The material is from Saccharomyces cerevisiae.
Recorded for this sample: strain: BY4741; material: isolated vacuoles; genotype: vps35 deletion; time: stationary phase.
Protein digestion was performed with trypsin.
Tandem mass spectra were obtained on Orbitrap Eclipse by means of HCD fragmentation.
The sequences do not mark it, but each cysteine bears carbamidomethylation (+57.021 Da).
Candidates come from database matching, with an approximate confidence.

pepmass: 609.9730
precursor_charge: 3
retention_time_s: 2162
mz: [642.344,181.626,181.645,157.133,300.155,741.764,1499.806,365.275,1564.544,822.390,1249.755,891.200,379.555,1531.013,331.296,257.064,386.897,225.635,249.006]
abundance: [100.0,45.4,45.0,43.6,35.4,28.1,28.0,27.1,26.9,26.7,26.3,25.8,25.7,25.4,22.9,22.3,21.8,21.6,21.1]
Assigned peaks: 642.344: y11^2, 822.390: y14^2 +DMN, 300.155: b3 +ALD, 157.133: a2
Assignment: ALDMNPNLNSHIM[+15.9949]TLK (tentative)
Neutral mass: 1826.897 Da